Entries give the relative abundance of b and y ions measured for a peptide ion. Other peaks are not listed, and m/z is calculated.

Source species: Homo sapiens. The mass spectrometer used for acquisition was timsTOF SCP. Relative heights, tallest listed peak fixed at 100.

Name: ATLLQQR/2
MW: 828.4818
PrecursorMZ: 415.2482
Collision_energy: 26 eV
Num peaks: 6
286.176 46 b3
303.178 32 y2
431.236 95 y3
544.320 100 y4
657.404 72 y5
758.452 26 y6

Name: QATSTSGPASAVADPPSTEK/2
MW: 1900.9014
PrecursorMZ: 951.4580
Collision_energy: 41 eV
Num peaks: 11
276.155 52 y2
388.183 23 b4
489.230 100 b5
561.288 84 y5
633.284 54 b7
658.341 63 y6
773.368 97 y7
801.374 70 b9
844.405 84 y8
888.406 51 b10
1058.511 59 b12

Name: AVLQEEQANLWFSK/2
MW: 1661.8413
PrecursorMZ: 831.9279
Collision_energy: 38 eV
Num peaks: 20
234.145 30 y2
284.197 26 b3
381.213 53 y3
412.255 58 b4
541.298 100 b5
567.293 52 y4
670.341 39 b6
680.377 37 y5
794.420 29 y6
798.399 18 b7
865.457 38 y7
869.436 39 b8
983.479 24 b9
993.515 28 y8
1096.563 36 b10
1122.558 43 y9
1251.600 23 y10
1282.643 40 b11
1379.659 25 y11
1429.711 12 b12

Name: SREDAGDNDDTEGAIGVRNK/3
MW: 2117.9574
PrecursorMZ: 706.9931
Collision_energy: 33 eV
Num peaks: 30
379.238 62 y7 2+
407.748 100 y8 2+
417.257 43 y3
472.270 16 y9 2+
488.210 33 b4
516.325 56 y4
522.793 80 y10 2+
538.200 67 b10 2+
559.247 36 b5
573.347 86 y5
580.307 95 y11 2+
588.724 61 b11 2+
616.269 37 b6
653.245 76 b12 2+
681.756 64 b13 2+
686.431 14 y6
731.295 24 b7
757.468 56 y7
814.489 58 y8
816.385 62 y16 2+
845.338 67 b8
873.898 72 y17 2+
929.912 59 b18 2+
938.419 59 y18 2+
943.532 38 y9
960.365 61 b9
986.933 50 b19 2+
1044.580 16 y10
1176.440 7 b11
1305.483 23 b12

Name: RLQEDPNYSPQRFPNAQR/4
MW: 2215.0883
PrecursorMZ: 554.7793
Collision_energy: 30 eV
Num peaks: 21
270.192 20 b2
303.178 16 y2
374.215 13 y3
398.251 13 b3
427.212 17 b7 2+
488.258 12 y4
508.743 28 b8 2+
508.773 20 y8 2+
527.294 31 b4
557.299 100 y9 2+
585.310 9 y5
600.815 48 y10 2+
642.321 22 b5
682.347 47 y11 2+
732.379 11 y6
739.368 14 y12 2+
739.373 27 b6
787.895 18 y13 2+
853.416 19 b7
1016.480 12 b8
1103.512 15 b9

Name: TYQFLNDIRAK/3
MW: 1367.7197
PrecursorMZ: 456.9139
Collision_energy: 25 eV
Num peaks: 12
374.251 44 y3
393.177 49 b3
415.248 73 y7 2+
487.335 88 y4
488.782 56 y8 2+
540.245 54 b4
552.812 100 y9 2+
602.362 50 y5
634.343 63 y10 2+
716.405 58 y6
829.489 24 y7
976.557 24 y8

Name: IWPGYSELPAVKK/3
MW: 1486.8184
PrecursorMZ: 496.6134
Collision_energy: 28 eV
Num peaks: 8
374.276 74 y3
445.313 73 y4
542.366 100 y5
594.835 88 y11 2+
655.450 85 y6
671.364 50 b12 2+
871.525 83 y8
1091.609 66 y10

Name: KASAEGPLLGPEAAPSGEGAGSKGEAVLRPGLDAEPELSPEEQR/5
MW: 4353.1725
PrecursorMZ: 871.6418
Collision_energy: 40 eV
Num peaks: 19
329.661 74 y5 2+
373.177 75 y6 2+
432.220 29 y3
487.251 6 b5
511.287 86 b11 2+
542.767 73 y9 2+
544.273 49 b6
561.263 30 y4
646.846 94 b14 2+
658.315 38 y5
745.348 78 y6
754.409 30 b8
858.432 23 y7
867.493 100 b9
924.460 51 b21 2+
924.515 24 b10
1032.024 6 b23 2+
1084.527 47 y9
1150.610 60 b12

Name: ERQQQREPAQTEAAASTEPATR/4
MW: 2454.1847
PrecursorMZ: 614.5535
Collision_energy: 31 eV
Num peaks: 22
286.151 25 b2
347.204 31 y3
381.193 56 y7 2+
413.718 62 b6 2+
444.257 100 y4
452.230 50 y9 2+
562.284 44 b9 2+
573.299 51 y5
626.313 78 b10 2+
674.347 26 y6
676.837 43 b11 2+
741.358 51 b12 2+
761.379 56 y7
776.877 44 b13 2+
812.395 62 b14 2+
832.416 24 y8
847.914 61 b15 2+
891.430 28 b16 2+
903.453 32 y9
941.954 39 b17 2+
974.490 33 y10
1006.475 21 b18 2+

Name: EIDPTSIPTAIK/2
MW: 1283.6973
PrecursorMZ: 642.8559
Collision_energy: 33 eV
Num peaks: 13
260.197 39 y2
358.161 50 b3
432.282 55 y4
455.214 29 b4
529.334 100 y5
642.419 24 y6
643.293 12 b6
729.451 31 y7
756.377 24 b7
830.498 86 y8
853.430 20 b8
927.551 36 y9
1042.578 18 y10

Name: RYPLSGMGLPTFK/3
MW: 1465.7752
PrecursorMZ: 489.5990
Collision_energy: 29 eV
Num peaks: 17
294.181 33 y2
309.174 32 b5 2+
320.172 31 b2
395.229 37 y3
417.224 49 b3
492.282 98 y4
530.309 54 b4
605.366 26 y5
617.341 31 b5
662.387 100 y6
674.362 56 b6
793.428 30 y7
805.403 24 b7
850.449 31 y8
862.424 13 b8
937.481 28 y9
975.508 19 b9